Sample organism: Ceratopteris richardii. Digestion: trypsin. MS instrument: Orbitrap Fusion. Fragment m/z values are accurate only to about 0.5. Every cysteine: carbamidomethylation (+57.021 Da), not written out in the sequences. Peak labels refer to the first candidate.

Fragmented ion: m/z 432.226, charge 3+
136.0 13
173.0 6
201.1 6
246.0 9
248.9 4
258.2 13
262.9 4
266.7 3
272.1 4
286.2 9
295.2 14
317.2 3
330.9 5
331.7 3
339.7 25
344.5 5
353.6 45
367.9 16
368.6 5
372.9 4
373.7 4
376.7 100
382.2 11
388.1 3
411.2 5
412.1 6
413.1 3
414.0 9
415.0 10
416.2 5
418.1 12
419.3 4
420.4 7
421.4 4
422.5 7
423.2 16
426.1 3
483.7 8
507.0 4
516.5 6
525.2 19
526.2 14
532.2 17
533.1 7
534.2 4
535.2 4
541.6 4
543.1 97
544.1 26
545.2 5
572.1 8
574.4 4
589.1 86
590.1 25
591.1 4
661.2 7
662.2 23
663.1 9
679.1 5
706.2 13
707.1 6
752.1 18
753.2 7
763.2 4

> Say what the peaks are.
246.0 y2 +VK | 418.1 y4 +GD | 532.2 y5 +N | 589.1 y6 +G | 295.2 y6++ | 752.1 y7 +Y | 376.7 y7++ | 543.1 b5 | 706.2 b6 +Y | 353.6 b6++ | 763.2 b7 +G | 382.2 b7++ | 572.1 y6-NH3 | 286.2 y6-H2O++ | 412.1 b4-H2O | 525.2 b5-H2O or b10++ | 136.0 immonium Y | 419.3 y4 isotope | 533.1 y5 isotope | 544.1 b5 isotope | 707.1 b6 isotope | 753.2 y7 isotope

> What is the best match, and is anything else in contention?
{"DKVSIYGNGDVK": 0.99}

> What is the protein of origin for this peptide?
NmrA-like domain-containing protein (KP509_07G010700, A0A8T2UIE2), residues 172 to 183 (other genes whose proteins hold it: 1).

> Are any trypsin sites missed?
No cut occurred after K2, so the count is 1.

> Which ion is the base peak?
m/z 376.7 = y7++; the last 7 residues (YGNGDVK), charge 2+.